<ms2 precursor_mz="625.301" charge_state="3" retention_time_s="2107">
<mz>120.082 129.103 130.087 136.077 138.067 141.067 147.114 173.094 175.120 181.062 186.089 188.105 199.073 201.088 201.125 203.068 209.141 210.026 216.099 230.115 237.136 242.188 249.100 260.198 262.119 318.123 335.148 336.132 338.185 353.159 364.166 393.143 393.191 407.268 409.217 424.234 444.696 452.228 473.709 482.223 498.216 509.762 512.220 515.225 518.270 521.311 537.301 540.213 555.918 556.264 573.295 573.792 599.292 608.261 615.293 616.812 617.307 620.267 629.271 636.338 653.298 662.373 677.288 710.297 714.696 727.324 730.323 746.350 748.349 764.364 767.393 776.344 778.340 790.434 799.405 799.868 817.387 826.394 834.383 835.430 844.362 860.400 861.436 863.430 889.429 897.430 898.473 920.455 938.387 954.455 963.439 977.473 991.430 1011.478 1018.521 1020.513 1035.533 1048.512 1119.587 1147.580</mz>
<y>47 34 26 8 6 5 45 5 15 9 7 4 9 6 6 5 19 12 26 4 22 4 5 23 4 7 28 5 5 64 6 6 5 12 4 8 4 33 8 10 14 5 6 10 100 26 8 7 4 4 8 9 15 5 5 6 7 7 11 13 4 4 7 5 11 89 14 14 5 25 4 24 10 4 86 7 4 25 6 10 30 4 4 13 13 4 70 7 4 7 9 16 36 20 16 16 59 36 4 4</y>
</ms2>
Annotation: 175.12 [y1 +R], 338.19 [y2 +Y], 498.22 [y3 +C[Carbamidomethyl]], 727.32 [y5 +TQ], 364.17 [y5++], 826.39 [y6 +V], 897.43 [y7 +A], 954.46 [y8 +G], 1011.48 [y9 +G], 599.29 [y11++ +SV], 764.36 [b6], 863.43 [b7 +V], 920.46 [b8 +G], 977.47 [b9 +G], 1048.51 [b10 +A], 1147.58 [b11 +V], 608.26 [y4-H2O], 710.30 [y5-NH3], 746.35 [b6-H2O], 1020.51 [a10], 1119.59 [a11], 186.09 [int GGA], 136.08 [immonium Y]
Proposed peptide: EYRDLSVGGAVTQC[Carbamidomethyl]YR
Confidence in the match: 99%
Mods: carbamidomethylation on C14
Theoretical neutral mass: 1872.8788 Da
Bond coverage: 10 of 15
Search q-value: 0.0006
Protein match: 60S ribosomal protein L18a (LOC113498267, A0A7E5W0B5)
Stretches of unproven order: E1-L5, T12-Q13

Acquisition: The sample comes from Trichoplusia ni. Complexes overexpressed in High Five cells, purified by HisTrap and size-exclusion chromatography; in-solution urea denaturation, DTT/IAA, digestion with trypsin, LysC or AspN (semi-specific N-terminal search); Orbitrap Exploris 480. Conditions of this sample: strain: High Five cells; material: purified recombinant human UBR4/KCMF1/CALM1 complex with copurified insect proteins; extract: HisTrap affinity and size-exclusion purification. Digested with trypsin. The measurements used Orbitrap Exploris 480 as the mass spectrometer and HCD for fragmentation.